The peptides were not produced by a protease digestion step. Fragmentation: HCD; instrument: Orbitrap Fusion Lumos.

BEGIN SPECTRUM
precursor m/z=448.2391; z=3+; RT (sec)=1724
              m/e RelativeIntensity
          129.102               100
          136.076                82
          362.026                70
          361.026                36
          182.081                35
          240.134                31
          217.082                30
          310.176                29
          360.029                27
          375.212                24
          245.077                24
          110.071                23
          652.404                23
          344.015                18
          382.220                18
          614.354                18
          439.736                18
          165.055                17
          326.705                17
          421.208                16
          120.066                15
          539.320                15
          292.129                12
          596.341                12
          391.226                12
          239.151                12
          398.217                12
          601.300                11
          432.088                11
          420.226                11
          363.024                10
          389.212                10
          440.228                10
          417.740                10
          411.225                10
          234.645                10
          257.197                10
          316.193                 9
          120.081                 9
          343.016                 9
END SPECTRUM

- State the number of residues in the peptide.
  Residue count: 10.

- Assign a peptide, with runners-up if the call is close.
  KKLDEQYQKY
Confidence: 0.99

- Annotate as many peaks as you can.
  129.102 -> b2++, 136.076 -> imm Y, 182.081 -> y1, 310.176 -> y2, 614.354 -> b5, 421.208 -> y3-NH3, 596.341 -> b5-H2O, 601.300 -> y4, 420.226 -> y3-H2O, 234.645 -> b4-NH3++, 257.197 -> b2

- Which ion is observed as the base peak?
  The identity of the m/z 129.102 peak is b2++: the first 2 residues (KK), charge 2+.

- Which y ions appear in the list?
  y1, y2 and y4.